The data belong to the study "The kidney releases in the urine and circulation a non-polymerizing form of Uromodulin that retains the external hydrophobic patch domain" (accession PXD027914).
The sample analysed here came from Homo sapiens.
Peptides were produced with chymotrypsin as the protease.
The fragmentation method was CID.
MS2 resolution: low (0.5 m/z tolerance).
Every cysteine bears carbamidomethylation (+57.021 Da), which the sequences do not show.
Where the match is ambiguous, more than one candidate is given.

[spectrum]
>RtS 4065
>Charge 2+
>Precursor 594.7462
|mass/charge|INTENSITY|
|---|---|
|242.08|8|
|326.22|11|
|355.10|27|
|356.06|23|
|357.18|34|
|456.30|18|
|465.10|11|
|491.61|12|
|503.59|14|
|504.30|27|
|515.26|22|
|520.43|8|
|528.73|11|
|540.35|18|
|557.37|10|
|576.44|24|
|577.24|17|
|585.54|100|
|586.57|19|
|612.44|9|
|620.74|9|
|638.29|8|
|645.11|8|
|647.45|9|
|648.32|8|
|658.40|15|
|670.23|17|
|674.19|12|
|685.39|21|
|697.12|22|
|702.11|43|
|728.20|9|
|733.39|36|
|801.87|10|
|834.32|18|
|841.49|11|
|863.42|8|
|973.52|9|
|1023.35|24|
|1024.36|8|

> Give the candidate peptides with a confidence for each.
LGAICSCTCF
Conf.: 99%
Other candidates: -

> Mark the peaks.
* 242.08 = b3
* 326.22 = y2
* 355.10 = b4
* 515.26 = b5
* 585.54 = p-H2O++
* 674.19 = y5
* 834.32 = y6
* 863.42 = b8
* 1023.35 = b9
* 1024.36 = b9 iso1

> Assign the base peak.
The peak at m/z 585.54 is p-H2O++: the whole peptide after loss of water.

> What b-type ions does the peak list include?
b3, b4, b5, b8 and b9.

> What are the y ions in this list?
y2, y5 and y6.